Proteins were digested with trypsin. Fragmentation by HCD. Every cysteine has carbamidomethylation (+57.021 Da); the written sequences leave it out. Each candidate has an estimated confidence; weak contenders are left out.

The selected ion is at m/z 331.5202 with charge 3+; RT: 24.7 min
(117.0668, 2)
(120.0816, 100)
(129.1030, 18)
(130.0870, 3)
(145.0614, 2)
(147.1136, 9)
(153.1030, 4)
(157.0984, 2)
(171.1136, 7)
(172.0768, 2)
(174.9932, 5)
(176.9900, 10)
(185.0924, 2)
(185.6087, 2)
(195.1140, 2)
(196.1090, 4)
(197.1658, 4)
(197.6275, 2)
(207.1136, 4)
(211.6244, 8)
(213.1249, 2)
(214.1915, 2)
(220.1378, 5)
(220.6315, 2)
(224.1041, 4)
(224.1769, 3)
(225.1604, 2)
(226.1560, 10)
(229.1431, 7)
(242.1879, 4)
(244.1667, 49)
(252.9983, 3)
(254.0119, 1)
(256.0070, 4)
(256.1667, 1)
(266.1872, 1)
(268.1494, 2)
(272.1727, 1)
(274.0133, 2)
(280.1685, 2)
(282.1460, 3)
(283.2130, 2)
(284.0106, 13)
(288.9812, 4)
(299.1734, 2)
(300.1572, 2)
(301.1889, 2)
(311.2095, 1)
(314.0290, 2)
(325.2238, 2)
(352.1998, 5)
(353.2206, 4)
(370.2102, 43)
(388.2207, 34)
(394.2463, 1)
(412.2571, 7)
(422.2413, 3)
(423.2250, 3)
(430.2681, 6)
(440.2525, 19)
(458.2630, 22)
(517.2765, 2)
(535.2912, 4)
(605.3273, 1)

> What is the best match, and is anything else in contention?
#1 KIESFGSPK, probability 98%

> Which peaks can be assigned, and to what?
117.0668 = int GS-CO | 120.0816 = immonium F | 129.1030 = y1-H2O | 130.0870 = y1-NH3 | 145.0614 = int GS | 147.1136 = y1 | 157.0984 = y3-H2O(2+) | 185.0924 = int SP | 185.6087 = y4-H2O(2+) | 214.1915 = a2 | 220.6315 = b4-H2O(2+) | 224.1769 = b2-H2O | 225.1604 = b2-NH3 | 226.1560 = y2-H2O | 242.1879 = b2 | 244.1667 = y2 | 268.1494 = y5(2+) | 353.2206 = b3-H2O | 370.2102 = y4-H2O | 388.2207 = y4 | 430.2681 = a4 | 440.2525 = b4-H2O | 458.2630 = b4 | 517.2765 = y5-H2O | 535.2912 = y5 | 605.3273 = b5